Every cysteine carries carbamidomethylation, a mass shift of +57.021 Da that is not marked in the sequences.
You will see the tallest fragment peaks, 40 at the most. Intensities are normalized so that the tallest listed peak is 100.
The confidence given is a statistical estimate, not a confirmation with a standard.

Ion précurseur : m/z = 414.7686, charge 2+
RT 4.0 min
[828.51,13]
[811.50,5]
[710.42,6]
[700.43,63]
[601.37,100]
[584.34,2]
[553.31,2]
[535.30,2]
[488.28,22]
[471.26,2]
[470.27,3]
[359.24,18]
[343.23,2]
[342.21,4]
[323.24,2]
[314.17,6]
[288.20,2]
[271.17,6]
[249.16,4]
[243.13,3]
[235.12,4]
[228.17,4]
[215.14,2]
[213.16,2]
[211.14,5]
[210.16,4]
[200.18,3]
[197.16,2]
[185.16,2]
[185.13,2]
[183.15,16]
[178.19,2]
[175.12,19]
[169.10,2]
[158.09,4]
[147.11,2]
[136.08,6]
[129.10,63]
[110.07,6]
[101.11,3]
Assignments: 601.37 y5, 700.43 y6, 488.28 y4, 175.12 y1, 359.24 y3, 314.17 internal IEA, 211.14 b2-NH3, 158.09 y1-NH3, 342.21 y3-NH3, 228.17 b2, 210.16 b2-H2O, 101.11 a1, 470.27 y4-H2O, 243.13 internal IE, 200.18 a2, 185.16 internal VI-CO, 584.34 y5-NH3, 471.26 y4-NH3, 288.20 y2, 323.24 b3-H2O, 185.13 internal AI, 213.16 internal VI, 215.14 internal IE-CO
Candidates:
1. KVIEAIR (fair)
2. KVIEALR (speculative)
3. KVLEALR (speculative)
Mass alone cannot separate the I and L versions.
Observed mass: 827.523 Da

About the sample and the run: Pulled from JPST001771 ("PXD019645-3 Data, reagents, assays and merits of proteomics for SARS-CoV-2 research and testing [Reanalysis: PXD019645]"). Conditions of this sample: material: cells. Proteins were digested with trypsin. These spectra were measured on Orbitrap Fusion Lumos.